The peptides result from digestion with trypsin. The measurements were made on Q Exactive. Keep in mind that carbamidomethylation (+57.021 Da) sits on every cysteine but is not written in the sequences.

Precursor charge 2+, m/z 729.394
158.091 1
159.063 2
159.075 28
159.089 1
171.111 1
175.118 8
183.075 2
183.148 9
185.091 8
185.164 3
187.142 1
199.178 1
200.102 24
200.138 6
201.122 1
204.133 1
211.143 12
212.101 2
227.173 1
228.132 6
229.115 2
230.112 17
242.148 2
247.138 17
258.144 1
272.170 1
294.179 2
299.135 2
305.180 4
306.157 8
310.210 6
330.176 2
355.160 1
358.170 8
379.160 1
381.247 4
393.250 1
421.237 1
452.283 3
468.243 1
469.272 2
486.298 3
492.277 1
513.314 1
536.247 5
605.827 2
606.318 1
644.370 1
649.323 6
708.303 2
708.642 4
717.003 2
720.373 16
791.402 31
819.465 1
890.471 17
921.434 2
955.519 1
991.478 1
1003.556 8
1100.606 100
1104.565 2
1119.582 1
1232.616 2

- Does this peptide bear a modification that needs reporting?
  Modifications to report: none.

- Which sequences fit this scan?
  SAAQPLVAAITEMR, probability 0.99

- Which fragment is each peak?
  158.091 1 y1-NH3
159.063 2 none
159.075 28 b2
159.089 1 none
171.111 1 int(VA)
175.118 8 y1
183.075 2 none
183.148 9 int(PL-CO)
185.091 8 none
185.164 3 none
187.142 1 none
199.178 1 none
200.102 24 int(AQ)
200.138 6 none
201.122 1 none
204.133 1 none
211.143 12 int(PL)
212.101 2 b3-H2O
227.173 1 none
228.132 6 none
229.115 2 none
230.112 17 b3
242.148 2 int(VAA)
247.138 17 none
258.144 1 none
272.170 1 none
294.179 2 none
299.135 2 none
305.180 4 none
306.157 8 y2
310.210 6 int(PLV)
330.176 2 a4
355.160 1 none
358.170 8 b4
379.160 1 none
381.247 4 int(PLVA)
393.250 1 none
421.237 1 none
452.283 3 int(PLVAA)
468.243 1 none
469.272 2 none
486.298 3 none
492.277 1 none
513.314 1 none
536.247 5 y4
605.827 2 y11-H2O^2+
606.318 1 y11-NH3^2+
644.370 1 none
649.323 6 none
708.303 2 none
708.642 4 none
717.003 2 none
720.373 16 y6
791.402 31 y7
819.465 1 none
890.471 17 y8
921.434 2 none
955.519 1 none
991.478 1 none
1003.556 8 y9
1100.606 100 y10
1104.565 2 none
1119.582 1 none
1232.616 2 none

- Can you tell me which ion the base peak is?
  The m/z 1100.606 peak is y10, meaning the last 10 residues (PLVAAITEMR), charge 1+.